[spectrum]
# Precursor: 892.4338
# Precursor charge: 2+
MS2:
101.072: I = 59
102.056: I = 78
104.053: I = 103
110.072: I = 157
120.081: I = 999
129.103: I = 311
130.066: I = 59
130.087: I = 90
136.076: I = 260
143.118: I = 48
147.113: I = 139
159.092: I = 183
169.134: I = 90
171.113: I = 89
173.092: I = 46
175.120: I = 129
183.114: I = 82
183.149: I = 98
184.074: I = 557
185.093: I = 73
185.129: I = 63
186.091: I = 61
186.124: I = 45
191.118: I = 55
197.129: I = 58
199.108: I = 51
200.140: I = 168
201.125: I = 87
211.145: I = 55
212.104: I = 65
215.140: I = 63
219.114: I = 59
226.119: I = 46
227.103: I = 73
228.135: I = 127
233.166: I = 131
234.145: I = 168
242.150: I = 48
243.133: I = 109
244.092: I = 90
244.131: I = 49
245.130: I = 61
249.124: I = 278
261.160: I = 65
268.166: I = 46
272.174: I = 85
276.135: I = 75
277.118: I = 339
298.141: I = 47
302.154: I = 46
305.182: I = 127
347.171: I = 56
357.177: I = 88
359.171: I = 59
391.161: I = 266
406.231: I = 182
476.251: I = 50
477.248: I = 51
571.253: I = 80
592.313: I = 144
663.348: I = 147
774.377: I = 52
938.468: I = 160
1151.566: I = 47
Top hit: FENLENVFQAWTASK
ID confidence: very strong
Mods: none | Monoisotopic mass: 1782.8577 Da | Precursor error: -2.6 ppm | Matched intensity: 58% | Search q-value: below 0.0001 | Protein: Putative cryptochrome DASH, mitochondrial (cry, Q7SI68) | Measured neutral mass: 1782.853 Da | Residues whose order the peaks leave open: F1-E2, L4-V7, F8-Q9
Marked peaks:
mz,ion
147.113,y1
234.145,y2
305.182,y3
406.231,y4
592.313,y5
663.348,y6
938.468,y8
277.118,b2
391.161,b3
129.103,y1-18
130.087,y1-17
774.377,y7-17
249.124,a2
173.092,int. TA
200.140,int. NL-28
215.140,int. LE-28
228.135,int. NL
243.133,int. LE
244.092,int. EN
276.135,int. FQ
347.171,int. FQA
357.177,int. ENL
359.171,int. AWT
101.072,immonium Q
102.056,immonium E
120.081,immonium F
159.092,immonium W

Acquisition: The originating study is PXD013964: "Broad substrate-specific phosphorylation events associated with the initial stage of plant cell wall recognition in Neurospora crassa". Material from Neurospora crassa was analysed. Mycelia lysed, reduced, alkylated, trypsin digested, C18 desalted; 200 µg peptides enriched for phosphopeptides by Fe3+-NTA IMAC; label-free LC-MS/MS on Q Exactive (HF) for global and phospho-proteome. Conditions of this sample: strain: FGSC 2489; genotype: wild type; medium: Vogel's salts, pre-grown on 2% sucrose; treatment: cellobiose; dose: 0.5%; time: 2 minute. Digestion enzyme: trypsin.